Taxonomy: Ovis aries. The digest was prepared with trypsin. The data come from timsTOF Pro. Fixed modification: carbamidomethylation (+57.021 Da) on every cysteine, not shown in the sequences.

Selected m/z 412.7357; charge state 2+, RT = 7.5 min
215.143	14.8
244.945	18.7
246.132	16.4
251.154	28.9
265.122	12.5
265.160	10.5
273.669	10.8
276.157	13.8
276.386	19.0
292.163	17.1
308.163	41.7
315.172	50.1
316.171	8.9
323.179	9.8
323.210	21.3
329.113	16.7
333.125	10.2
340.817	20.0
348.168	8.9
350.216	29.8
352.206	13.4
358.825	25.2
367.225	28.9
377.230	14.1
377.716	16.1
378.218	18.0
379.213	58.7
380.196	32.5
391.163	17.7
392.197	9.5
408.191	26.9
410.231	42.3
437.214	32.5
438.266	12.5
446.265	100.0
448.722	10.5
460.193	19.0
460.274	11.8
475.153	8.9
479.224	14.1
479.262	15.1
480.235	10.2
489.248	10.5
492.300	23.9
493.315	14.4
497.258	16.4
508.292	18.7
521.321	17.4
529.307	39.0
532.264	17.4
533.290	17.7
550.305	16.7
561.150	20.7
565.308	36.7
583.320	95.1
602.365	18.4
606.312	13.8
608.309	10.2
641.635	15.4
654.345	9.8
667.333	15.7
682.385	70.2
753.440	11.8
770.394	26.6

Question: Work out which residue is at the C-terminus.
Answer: It is lysine (K).

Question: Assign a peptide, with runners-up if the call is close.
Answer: AAVHLEGK 0.98

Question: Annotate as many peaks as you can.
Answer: 292.163 y5++; 315.172 y3-H2O; 379.213 b4; 380.196 internal HLE; 446.265 y4; 492.300 b5; 565.308 y5-H2O; 583.320 y5; 682.385 y6; 753.440 y7

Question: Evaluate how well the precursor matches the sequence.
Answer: Calculation gives m/z 412.7349, hence an error of +2.0 ppm.

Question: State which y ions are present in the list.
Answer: y4, y5, y6 and y7.

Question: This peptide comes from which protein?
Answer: Vinculin (JEQ12_012988, A0A6P7DH72), residues 490 to 497 (shared; other genes: 1).